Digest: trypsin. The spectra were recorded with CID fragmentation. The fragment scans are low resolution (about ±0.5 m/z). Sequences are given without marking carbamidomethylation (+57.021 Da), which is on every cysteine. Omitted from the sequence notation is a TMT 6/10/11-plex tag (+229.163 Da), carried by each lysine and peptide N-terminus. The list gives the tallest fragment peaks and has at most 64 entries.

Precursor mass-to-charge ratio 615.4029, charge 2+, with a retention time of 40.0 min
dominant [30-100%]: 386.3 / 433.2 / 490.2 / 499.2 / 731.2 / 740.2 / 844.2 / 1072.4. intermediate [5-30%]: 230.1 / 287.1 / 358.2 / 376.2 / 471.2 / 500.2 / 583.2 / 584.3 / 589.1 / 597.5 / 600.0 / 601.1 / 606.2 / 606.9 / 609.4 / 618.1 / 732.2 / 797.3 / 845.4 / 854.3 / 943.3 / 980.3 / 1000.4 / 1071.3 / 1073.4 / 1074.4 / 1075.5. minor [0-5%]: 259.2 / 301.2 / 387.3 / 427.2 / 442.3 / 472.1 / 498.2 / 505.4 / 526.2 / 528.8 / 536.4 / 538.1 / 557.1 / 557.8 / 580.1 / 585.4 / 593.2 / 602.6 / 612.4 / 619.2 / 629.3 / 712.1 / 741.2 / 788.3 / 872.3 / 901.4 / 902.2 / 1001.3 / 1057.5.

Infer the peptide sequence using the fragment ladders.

The neutral mass is 1228.791 Da for the 2+ precursor at m/z 615.4029.

The y ions, taken from the C-terminus, build up from water plus a proton (19.018):
y1 376.2: +357.2 = K(+229.16)
y2 433.2: +57.0 = G
y3 490.2: +57.0 = G
y4 618.1: +127.9 = Q
y5 731.2: +113.1 = L/I
y6 844.2: +113.0 = L/I
Step from the final y ion to the whole peptide (MH+): 385.6 = a gap that could be R, or G + V, after taking off the terminal +229.16

b-ion ladder, read starting at the N-terminus, from a single proton (1.007):
b1 287.1: +286.1 = G with the terminal +229.16
b2 386.3: +99.2 = V
b3 499.2: +112.9 = L/I
b4 612.4: +113.2 = L/I
b5 740.2: +127.8 = Q
b6 797.3: +57.1 = G
b7 854.3: +57.0 = G
(MH+ - H2O) less the final b ion: 357.5 = K(+229.16)

So the match is GVIIQGGK, and its mass works out to 1228.791 Da. Telling L from I takes more than these masses.

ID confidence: 0.99
Annotated peaks: 376.2 y1 +K | 433.2 y2 +G | 490.2 y3 +G | 618.1 y4 +Q | 731.2 y5 +I | 844.2 y6 +I | 287.1 b1 +G | 386.3 b2 +V | 499.2 b3 +I | 612.4 b4 +I | 740.2 b5 +Q | 797.3 b6 +G | 854.3 b7 +G | 601.1 y4-NH3 | 259.2 a1 | 471.2 a3 | 584.3 a4 | 358.2 a2 or y1-H2O | 606.2 precursor-H2O 2+ | 387.3 b2 M+1 | 500.2 b3 M+1 | 619.2 y4 M+1 | 732.2 y5 M+1 | 741.2 b5 M+1 | 845.4 y6 M+1